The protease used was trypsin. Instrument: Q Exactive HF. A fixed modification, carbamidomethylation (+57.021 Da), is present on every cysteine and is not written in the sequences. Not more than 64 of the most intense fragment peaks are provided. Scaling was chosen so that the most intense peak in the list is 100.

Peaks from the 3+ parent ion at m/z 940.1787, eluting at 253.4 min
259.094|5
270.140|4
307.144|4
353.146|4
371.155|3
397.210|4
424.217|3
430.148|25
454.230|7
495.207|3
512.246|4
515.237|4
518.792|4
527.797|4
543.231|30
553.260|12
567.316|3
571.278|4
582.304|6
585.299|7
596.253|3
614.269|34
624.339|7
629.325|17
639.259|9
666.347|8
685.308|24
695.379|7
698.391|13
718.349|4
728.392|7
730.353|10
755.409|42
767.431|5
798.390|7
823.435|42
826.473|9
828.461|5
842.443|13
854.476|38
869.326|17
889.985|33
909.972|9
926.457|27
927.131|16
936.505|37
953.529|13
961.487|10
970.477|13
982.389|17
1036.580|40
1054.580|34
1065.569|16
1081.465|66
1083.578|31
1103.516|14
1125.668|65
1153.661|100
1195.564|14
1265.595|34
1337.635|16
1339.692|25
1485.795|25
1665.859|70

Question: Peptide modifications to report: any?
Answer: No, none.

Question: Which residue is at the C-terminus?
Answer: Residue: lysine (K).

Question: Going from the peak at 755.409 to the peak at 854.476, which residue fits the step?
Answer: Peak-to-peak difference 99.067; matches valine (V), residue mass 99.068.

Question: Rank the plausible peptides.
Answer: RDEAILGVVTVPTQGQAFLGAAGIGSYK, probability 99%

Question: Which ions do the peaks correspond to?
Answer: [(1153.661, "b(11)"), (1665.859, "y(17)"), (1125.668, "a(11)"), (755.409, "b(7)"), (823.435, "y(9)"), (1036.580, "b(10)-H2O"), (854.476, "b(8)"), (936.505, "y(10)"), (1054.580, "b(10)"), (1083.578, "y(11)"), (1339.692, "y(14)"), (1065.569, "y(11)-H2O"), (698.391, "b(6)"), (953.529, "b(9)"), (695.379, "y(7)"), (624.339, "y(6)"), (585.299, "b(5)"), (454.230, "y(4)"), (512.246, "internal PTQGQ"), (518.792, "b(10)-H2O++"), (397.210, "y(3)"), (527.797, "b(10)++"), (567.316, "y(5)")]

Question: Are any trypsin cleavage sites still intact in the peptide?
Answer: Yes: after R1 (1 in all).

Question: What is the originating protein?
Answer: 3'(2'),5'-bisphosphate nucleotidase 1 (BN1205_064125, V4ZAR6, Toxoplasma gondii), residues 140 to 167.

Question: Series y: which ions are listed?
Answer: y3, y4, y5, y6, y7, y9, y10, y11, y14 and y17.

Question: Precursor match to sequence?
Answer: The theoretical m/z is 940.1748, which gives an error of +4.2 ppm.